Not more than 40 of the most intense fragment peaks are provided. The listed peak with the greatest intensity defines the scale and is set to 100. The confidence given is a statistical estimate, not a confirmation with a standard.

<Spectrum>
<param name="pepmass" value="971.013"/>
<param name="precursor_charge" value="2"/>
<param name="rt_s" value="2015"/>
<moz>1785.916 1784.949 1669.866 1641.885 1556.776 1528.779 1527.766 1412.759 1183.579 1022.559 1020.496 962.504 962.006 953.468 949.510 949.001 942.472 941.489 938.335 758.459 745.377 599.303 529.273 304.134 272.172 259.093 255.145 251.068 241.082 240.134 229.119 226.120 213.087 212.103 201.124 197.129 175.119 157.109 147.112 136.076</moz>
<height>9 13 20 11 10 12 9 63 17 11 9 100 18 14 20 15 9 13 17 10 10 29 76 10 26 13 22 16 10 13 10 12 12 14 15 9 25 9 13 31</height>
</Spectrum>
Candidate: RKEDNYLTYPYLIPR (confidence 99%)
PTMs: none
Elemental formula: C90H137N23O25
Bonds covered: 9 of 14
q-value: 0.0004
Order not fixed by the main ion series: K2-E3, N5-L7, P10-L12
Assignments: 136.08 imm. Y, 157.11 y1-H2O, 175.12 y1, 255.15 y2-NH3, 272.17 y2, 529.27 b4, 758.46 y6, 962.01 parent-H2O(2+), 962.50 parent-NH3(2+), 1020.50 b8, 1022.56 y8, 1183.58 b9, 1412.76 y11, 1527.77 y12, 1528.78 a12, 1556.78 b12, 1669.87 b13, 1784.95 y14

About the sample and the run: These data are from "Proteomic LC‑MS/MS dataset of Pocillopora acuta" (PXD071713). The sample comes from Pocillopora acuta. Sample conditions: material: whole larvae (pool of 10); time: planula larva. The protein sample was treated with trypsin for digestion. MS instrument: Q Exactive HF | fragmentation: HCD.